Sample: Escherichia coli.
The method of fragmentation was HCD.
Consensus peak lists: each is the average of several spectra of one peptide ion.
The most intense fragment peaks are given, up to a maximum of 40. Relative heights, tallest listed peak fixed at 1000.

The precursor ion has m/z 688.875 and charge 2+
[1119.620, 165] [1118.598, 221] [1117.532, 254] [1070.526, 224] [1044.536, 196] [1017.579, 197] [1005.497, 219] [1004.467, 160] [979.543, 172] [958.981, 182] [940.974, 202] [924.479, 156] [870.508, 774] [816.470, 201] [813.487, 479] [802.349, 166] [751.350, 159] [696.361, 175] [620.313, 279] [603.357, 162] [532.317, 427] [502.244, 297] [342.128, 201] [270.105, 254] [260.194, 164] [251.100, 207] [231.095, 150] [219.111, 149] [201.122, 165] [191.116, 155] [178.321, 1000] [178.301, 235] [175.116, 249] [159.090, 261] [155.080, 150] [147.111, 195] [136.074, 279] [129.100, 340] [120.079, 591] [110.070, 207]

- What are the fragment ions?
  129.100,y1-H2O+
136.074,immonium Y
147.111,y1+
155.080,b2+
260.194,y2+
270.105,b3+
816.470,y8+
979.543,y9+
1004.467,b10+
1117.532,b11+

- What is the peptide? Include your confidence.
  PGDKYGDGITLIK - 99%

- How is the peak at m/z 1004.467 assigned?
  m/z 1004.467: b10+, the first 10 residues (PGDKYGDGIT), charge 1+.